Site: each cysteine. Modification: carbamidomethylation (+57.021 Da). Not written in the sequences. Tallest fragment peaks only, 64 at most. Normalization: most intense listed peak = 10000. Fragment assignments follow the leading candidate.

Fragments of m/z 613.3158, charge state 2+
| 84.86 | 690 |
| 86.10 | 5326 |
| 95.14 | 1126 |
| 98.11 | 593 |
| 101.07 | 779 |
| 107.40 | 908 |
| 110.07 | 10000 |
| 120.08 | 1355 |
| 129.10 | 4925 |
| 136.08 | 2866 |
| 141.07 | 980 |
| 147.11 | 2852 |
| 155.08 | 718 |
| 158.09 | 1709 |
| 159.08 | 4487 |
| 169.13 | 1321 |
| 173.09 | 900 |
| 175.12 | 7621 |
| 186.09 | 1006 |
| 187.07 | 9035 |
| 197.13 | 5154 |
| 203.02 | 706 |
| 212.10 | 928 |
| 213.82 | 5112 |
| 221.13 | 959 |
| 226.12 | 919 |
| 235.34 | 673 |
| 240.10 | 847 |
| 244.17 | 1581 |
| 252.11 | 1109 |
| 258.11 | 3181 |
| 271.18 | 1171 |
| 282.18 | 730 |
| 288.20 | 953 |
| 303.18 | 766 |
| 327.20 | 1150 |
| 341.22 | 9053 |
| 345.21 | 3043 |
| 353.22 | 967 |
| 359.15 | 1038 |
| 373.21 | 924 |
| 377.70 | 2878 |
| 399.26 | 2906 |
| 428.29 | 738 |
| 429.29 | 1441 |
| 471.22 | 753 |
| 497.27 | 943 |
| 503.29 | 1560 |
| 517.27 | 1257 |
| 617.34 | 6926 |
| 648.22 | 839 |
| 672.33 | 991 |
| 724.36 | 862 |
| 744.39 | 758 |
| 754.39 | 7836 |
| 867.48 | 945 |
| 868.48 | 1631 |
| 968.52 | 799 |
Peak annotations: 175.12 = y1, 303.18 = y2, 503.29 = y4, 617.34 = y5, 754.39 = y6, 377.70 = y6 2+, 867.48 = y7, 968.52 = y8, 187.07 = b2, 258.11 = b3, 359.15 = b4, 158.09 = y1-NH3, 240.10 = b3-H2O, 159.08 = a2, 155.08 = int(AT-H2O), 173.09 = int(AT), 252.11 = int(HN), 86.10 = imm L/I, 101.07 = imm Q, 110.07 = imm H
Peptide call: DAATLHNSLQR (prob. 0.99)
Modified residues: none; Formula: C50H84N18O18; Monoisotopic mass: 1224.6211 Da; Intensity explained: 51%; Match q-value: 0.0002; Source protein: Threonine dehydratase, mitochondrial (ILV1, P00927); Organism: Saccharomyces cerevisiae; Neutral mass: 1224.617 Da; Termini: one end was not made by the enzyme; Order not fixed by the main ion series: D1-A2, S8-L9

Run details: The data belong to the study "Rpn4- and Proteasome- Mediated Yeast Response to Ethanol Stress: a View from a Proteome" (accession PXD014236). The sample was sourced from Saccharomyces cerevisiae. Sample conditions: medium: YPD. Digestion of the proteins employed trypsin. The instrument was Q Exactive HF.